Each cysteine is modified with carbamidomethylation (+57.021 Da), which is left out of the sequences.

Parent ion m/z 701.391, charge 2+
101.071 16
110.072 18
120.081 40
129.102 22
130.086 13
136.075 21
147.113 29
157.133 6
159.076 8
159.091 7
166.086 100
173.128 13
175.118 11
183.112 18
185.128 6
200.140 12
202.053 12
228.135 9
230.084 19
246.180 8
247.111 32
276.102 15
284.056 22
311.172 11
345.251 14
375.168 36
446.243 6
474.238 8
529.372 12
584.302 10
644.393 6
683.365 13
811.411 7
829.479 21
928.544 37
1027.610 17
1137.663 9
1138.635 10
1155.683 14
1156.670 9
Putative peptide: VM[+15.9949]QVVNADAIVVK
Confidence: 99%
Mods: oxidation on M2; Explained intensity: 49%; Bonds covered: 9 of 12; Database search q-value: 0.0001; Neutral mass: 1400.767 Da; Order not shown by the fragments: V1-M2, N6-A7, A9-I10
Assigned peaks: immonium Q 101.071, y1-H2O 129.102, y1-NH3 130.086, y1 147.113, b2-CH4SO 183.112, y2 246.180, b2 247.111, b3-CH4SO 311.172, y3 345.251, b3 375.168, a4 446.243, b4 474.238, y5 529.372, y6 644.393, y8 829.479, y9 928.544, y10 1027.610, y11-H2O 1137.663, y11-NH3 1138.635, y11 1155.683

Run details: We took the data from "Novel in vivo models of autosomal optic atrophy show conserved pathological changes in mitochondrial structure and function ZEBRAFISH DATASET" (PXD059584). This sample is of Danio rerio origin. Experimental condition: material: larval heads. The sample was digested using trypsin. The instrument used was Q Exactive. Charge deconvolution was applied to those fragments whose charge was readable.